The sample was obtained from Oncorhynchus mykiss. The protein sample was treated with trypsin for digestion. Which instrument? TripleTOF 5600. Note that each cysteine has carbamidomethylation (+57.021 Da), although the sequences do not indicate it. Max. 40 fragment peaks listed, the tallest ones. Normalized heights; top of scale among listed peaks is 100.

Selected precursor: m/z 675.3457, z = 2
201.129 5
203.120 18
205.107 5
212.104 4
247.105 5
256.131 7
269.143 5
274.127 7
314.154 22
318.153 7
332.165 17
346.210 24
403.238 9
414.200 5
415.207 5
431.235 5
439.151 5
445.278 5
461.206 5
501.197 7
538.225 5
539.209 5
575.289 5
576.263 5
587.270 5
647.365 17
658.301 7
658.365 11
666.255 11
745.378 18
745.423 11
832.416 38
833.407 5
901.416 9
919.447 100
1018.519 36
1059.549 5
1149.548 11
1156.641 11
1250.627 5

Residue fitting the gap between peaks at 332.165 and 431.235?
It works out to 99.070, which fits valine (V) (residue mass 99.068).

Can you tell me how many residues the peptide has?
It contains 15 residues.

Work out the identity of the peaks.
y4: 346.210
y5: 445.278
y9: 745.378
y10: 832.416
y11: 919.447
y12: 1018.519
y13: 1149.548
y13^2+: 575.289
y14: 1250.627
b3: 332.165
b4: 431.235
b3-18: 314.154
a4: 403.238

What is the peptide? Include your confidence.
{"VTMVSSGGGEVGAAK": "90%"}

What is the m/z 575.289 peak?
m/z 575.289, ion y13^2+, the last 13 residues (MVSSGGGEVGAAK), charge 2+.